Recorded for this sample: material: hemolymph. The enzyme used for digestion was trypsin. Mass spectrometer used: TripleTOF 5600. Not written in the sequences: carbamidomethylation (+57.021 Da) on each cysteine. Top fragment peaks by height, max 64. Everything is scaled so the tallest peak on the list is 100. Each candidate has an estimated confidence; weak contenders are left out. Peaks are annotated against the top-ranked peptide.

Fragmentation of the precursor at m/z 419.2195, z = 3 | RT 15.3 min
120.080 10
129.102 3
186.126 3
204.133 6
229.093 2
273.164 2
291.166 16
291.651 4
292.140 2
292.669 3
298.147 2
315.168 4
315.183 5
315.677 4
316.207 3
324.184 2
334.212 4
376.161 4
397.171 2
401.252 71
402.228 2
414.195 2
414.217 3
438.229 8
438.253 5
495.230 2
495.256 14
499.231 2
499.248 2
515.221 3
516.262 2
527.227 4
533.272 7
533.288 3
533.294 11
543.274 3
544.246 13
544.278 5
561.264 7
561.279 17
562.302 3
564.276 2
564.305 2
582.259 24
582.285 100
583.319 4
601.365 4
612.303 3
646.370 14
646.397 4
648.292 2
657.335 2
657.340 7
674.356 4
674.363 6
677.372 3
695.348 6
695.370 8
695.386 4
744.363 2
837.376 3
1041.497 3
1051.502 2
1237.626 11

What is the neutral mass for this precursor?
With 1.00728 as the proton mass, (m/z − 1.00728) × 3 = 1254.637 Da.

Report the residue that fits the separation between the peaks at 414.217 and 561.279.
The spacing of 147.062 matches phenylalanine (F), whose residue mass is 147.068.

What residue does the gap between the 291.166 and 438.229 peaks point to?
A gap of 147.063 fits phenylalanine (F), residue mass 147.068.

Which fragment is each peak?
y2 +GK (204.13), y3 +S (291.17), y4 +F (438.23), y5 +G (495.26), y6 +S (582.29), y6++ (291.65), y7 +L (695.37), b2 +GK (186.13), b4 +NN (414.22), b5 +F (561.28), b6 +L (674.36), y1-H2O (129.10), y6-H2O (564.28), y7-H2O (677.37), b5-H2O (543.27), b5-NH3 (544.25), b6-NH3 (657.34), b7-NH3 (744.36), a6 (646.37), internal-NN (229.09), internal-NNF (376.16), imm F (120.08)

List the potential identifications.
GKNNFLSGFSGK
Confidence: 99%

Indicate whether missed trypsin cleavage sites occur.
1, after K2.

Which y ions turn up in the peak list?
y2, y3, y4, y5, y6 and y7.